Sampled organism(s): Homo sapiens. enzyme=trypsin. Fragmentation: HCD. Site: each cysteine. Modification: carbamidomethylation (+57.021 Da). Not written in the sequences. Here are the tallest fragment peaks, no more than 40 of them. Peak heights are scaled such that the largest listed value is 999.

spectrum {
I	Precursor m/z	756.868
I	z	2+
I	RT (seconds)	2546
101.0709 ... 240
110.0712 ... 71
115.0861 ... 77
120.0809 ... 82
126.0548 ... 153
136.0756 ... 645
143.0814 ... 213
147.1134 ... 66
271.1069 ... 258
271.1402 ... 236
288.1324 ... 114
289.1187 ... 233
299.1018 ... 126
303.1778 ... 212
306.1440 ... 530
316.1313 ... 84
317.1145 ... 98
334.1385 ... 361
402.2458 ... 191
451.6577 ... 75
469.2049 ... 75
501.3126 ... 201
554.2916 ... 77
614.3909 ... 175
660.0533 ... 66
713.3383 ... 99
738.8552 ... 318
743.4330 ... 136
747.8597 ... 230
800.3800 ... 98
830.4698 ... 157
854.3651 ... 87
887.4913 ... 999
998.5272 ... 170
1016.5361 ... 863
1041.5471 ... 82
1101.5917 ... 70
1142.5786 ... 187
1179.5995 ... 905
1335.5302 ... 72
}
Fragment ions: 887.4913 -> y9; 1179.5995 -> y11; 1016.5361 -> y10; 136.0756 -> Y immonium; 306.1440 -> a2; 334.1385 -> b2; 101.0709 -> Q immonium; 747.8597 -> precursor-H2O++; 143.0814 -> a1; 303.1778 -> y3; 501.3126 -> y5; 402.2458 -> y4; 614.3909 -> y6; 998.5272 -> y10-H2O; 830.4698 -> y8; 743.4330 -> y7; 317.1145 -> b2-NH3; 316.1313 -> b2-H2O; 469.2049 -> a3
Match: [Acetyl]-QYYEGSEIVVAGR
ID confidence: 0.99
Matched intensity: 71%; Cleavages seen: 9 of 12; From protein: Inter-alpha-trypsin inhibitor heavy chain H1 (ITIH1, P19827); Organism: Homo sapiens; Observed mass: 1511.721 Da; Order taken from the database: Q1-Y2, A11-R13